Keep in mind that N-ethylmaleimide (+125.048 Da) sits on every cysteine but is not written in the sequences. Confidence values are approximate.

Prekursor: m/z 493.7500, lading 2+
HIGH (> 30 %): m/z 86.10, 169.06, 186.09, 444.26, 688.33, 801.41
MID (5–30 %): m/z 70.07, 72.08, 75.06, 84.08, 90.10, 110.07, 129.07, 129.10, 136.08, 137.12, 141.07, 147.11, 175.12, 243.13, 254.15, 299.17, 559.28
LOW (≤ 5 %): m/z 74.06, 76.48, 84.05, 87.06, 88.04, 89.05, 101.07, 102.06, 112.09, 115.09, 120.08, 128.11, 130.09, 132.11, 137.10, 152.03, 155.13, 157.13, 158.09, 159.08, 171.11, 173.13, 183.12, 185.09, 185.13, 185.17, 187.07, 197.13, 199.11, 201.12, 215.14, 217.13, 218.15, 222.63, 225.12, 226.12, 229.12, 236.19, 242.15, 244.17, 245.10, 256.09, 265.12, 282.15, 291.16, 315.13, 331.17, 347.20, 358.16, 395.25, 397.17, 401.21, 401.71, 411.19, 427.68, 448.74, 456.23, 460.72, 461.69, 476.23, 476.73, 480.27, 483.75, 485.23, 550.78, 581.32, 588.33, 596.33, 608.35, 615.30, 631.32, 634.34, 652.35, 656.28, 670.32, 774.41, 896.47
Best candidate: GQIEDPATR, 99%
Molecular formula: C40H67N13O16; Calculated monoisotopic mass: 985.4829 Da; Matched intensity: 62%; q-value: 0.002; Residues the ladder does not order: G1-Q2, A7-T8
Assignments: 186.09 is b2 | 444.26 is y4 | 86.10 is Imm-L/I | 801.41 is y7 | 688.33 is y6 | 169.06 is b2-NH3 | 559.28 is y5 | 70.07 is Imm-P | 299.17 is b3 | 243.13 is internal-IE | 175.12 is y1 | 84.05 is Imm-E-H2O | 102.06 is Imm-E | 401.21 is y7^2 | 215.14 is internal-IE-CO | 158.09 is a2 | 101.07 is Imm-Q | 456.23 is y8-H2O^2 | 74.06 is Imm-T | 670.32 is y6-H2O | 282.15 is b3-NH3 | 358.16 is internal-IED | 88.04 is Imm-D | 225.12 is internal-IE-H2O | 485.23 is p-NH3^2 | 222.63 is y4^2 | 411.19 is b4-NH3 | 242.15 is internal-QI | 112.09 is Imm-R-NH3 | 347.20 is y3

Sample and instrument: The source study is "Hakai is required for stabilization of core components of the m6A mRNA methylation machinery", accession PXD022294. Sample: Drosophila melanogaster. Sample conditions: strain: S2R+; material: cells; silac mix: Hakai knockdown (heavy) vs lacZ control knockdown (light), forward. The proteins had been digested by trypsin. The instrument was Q Exactive Plus, and the fragmentation method was HCD.